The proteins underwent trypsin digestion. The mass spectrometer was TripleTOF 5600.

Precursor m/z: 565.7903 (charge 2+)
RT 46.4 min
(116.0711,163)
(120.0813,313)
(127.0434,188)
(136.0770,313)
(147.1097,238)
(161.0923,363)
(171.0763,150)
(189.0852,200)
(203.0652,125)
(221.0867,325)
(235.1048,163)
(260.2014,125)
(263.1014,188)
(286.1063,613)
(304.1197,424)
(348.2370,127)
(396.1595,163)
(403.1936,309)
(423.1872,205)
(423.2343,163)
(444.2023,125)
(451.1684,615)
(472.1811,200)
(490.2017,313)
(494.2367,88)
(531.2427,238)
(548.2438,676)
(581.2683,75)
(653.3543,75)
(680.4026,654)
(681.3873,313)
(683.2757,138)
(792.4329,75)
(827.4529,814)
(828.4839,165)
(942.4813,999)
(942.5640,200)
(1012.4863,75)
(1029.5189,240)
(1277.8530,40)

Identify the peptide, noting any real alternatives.
TSDFLGYSIK (confident, 99%)

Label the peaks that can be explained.
147.1097 y1, 260.2014 y2, 680.4026 y6, 827.4529 y7, 942.4813 y8, 1029.5189 y9, 189.0852 b2, 304.1197 b3, 1012.4863 y9-NH3, 171.0763 b2-H2O, 286.1063 b3-H2O, 161.0923 a2, 203.0652 int. SD, 235.1048 int. DF-CO, 263.1014 int. DF, 120.0813 imm. F, 136.0770 imm. Y

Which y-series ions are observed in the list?
y1, y2, y6, y7, y8 and y9.

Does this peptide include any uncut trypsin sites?
The peptide contains none.